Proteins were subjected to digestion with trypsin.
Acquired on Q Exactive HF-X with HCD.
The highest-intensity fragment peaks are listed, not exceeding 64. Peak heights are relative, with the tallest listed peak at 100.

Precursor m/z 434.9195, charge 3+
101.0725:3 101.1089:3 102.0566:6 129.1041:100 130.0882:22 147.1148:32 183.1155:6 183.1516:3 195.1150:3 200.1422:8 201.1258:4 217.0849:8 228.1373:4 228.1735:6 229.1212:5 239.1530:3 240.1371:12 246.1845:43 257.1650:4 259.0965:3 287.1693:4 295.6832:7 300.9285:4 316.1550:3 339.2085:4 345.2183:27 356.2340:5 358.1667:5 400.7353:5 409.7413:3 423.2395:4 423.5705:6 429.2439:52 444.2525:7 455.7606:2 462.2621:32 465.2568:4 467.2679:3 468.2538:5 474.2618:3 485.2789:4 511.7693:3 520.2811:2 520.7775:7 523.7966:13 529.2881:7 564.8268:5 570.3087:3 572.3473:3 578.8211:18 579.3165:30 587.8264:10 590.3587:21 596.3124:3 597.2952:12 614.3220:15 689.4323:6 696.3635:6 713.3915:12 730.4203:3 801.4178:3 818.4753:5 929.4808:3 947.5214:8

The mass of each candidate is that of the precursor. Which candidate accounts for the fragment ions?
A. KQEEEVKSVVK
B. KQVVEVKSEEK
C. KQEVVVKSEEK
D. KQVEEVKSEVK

It is D, KQVEEVKSEVK. The b and y ion matches total 7 for A, 8 for B, 8 for C and 20 for D.

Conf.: 99%
Annotated peaks: y1-H2O (129.1041) | parent-NH3 3+ (429.2439) | y2 (246.1845) | y1 (147.1148) | y4 (462.2621) | y10-NH3 2+ (579.3165) | y6 2+ (345.2183) | y1-NH3 (130.0882) | y5 (590.3587) | b10 2+ (578.8211) | b5 (614.3220) | y9 2+ (523.7966) | b6 (713.3915) | b5-NH3 (597.2952) | b2-NH3 (240.1371) | y10 2+ (587.8264) | y8 (947.5214) | int(QV-CO) (200.1422) | int(SE) (217.0849) | b9-NH3 2+ (520.7775) | y4-H2O (444.2525) | y5 2+ (295.6832) | b9 2+ (529.2881) | Imm-E (102.0566) | b6-NH3 (696.3635) | y2-H2O (228.1735) | y6 (689.4323) | y7-H2O 2+ (400.7353) | y7 (818.4753) | int(VE) (229.1212) | b4-NH3 (468.2538) | int(VEE) (358.1667) | b3 (356.2340) | y8-H2O 2+ (465.2568) | b2 (257.1650) | int(VE-CO) (201.1258) | y5-NH3 2+ (287.1693) | b3-NH3 (339.2085) | int(QV) (228.1373) | b4 (485.2789) | b2-H2O (239.1530) | y8 2+ (474.2618) | b10-NH3 2+ (570.3087) | b5-H2O (596.3124) | int(EE) (259.0965) | a1 (101.1089) | y7 2+ (409.7413) | int(SEV) (316.1550) | Imm-Q (101.0725) | y5-H2O (572.3473) | b4-H2O (467.2679) | b8-H2O 2+ (455.7606) | b9-H2O 2+ (520.2811)